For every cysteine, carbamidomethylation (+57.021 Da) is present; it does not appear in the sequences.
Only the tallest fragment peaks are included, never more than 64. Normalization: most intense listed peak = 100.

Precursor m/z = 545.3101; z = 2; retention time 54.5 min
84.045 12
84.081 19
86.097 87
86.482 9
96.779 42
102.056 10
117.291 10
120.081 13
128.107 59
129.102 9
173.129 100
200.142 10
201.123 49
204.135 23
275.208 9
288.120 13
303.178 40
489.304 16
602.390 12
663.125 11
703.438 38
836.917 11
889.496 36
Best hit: VTGETITAIGK - 0.99
Error: -1.9 ppm | Explained intensity: 67% | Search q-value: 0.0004 | Protein match: Dihydroorotase (pyrC, P25995) | Residues whose order the peaks leave open: V1-T2, G3-E4, T7-I9, G10-K11
Interpreted peaks: 204.135 is y2, 489.304 is y5, 602.390 is y6, 703.438 is y7, 889.496 is y9, 201.123 is b2, 129.102 is y1-18, 173.129 is a2, 288.120 is internal TGE, 84.045 is imm E-18, 84.081 is imm K-17, 86.097 is imm L/I, 102.056 is imm E

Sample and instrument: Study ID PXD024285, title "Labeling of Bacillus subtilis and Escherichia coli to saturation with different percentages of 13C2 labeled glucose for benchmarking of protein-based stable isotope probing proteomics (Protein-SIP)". The study's record names Escherichia coli and Bacillus subtilis subsp. subtilis 6051-HGW. Cell pellets lysed in SDS/DTT buffer at 95 °C, FASP tryptic digestion; 400-800 ng peptides on C18 precolumn and 50 cm PepMap C18 column, 140 min gradient, Q Exactive Plus, MS1 resolution 70,000, data-dependent MS/MS. Experimental condition: strain: ATCC 6051; material: cells; medium: Bacillus minimal medium with glucose; treatment: glucose-2-13C labeling; dose: 0% 13C2 glucose (natural abundance). Enzyme used for proteolysis: trypsin. How were the spectra acquired? On Q Exactive Plus, using HCD.